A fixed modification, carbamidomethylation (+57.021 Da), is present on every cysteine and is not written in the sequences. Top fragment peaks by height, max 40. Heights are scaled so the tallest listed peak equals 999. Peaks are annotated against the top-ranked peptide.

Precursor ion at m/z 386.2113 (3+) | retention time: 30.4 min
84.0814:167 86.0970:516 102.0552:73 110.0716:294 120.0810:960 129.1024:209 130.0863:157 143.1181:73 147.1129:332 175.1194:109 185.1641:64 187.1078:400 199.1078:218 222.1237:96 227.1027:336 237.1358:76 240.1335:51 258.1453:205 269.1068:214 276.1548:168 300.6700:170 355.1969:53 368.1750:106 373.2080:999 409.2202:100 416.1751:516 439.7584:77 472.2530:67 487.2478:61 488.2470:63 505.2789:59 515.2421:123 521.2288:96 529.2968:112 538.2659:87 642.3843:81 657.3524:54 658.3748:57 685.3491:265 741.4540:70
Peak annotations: 147.11 is y1+ +K | 276.15 is y2+ +E | 373.21 is y3+ +P | 187.11 is y3++ | 529.30 is y5+ +GV | 642.38 is y6+ +L | 741.45 is y7+ +V | 439.76 is y8++ +H | 505.28 is y9++ +M | 416.18 is b3+ +FMH | 515.24 is b4+ +V | 685.35 is b6+ +LG | 129.10 is y1-H2O+ | 130.09 is y1-NH3+ | 258.15 is y2-H2O+ | 355.20 is y3-H2O+ | 487.25 is a4+ | 657.35 is a6+ | 199.11 is internal-PE-CO | 227.10 is internal-PE | 237.14 is internal-HV | 269.11 is internal-MH | 368.18 is internal-MHV | 84.08 is immonium K-NH3 | 86.10 is immonium L/I | 102.06 is immonium E | 110.07 is immonium H | 120.08 is immonium F
Hits:
* FMHVLGVPEK: 99%
PTMs: none
Theoretical neutral mass: 1155.6111 Da
Error: +0.9 ppm
Bond coverage: 9 of 9
Observed mass: 1155.612 Da
Order taken from the database: none

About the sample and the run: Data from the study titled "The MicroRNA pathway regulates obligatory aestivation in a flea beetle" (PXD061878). The specimen is from Psylliodes chrysocephalus. Conditions of this sample: material: whole body, adult females (pool of 4). The proteins had been digested by trypsin. How were the spectra acquired? On Q Exactive, using HCD.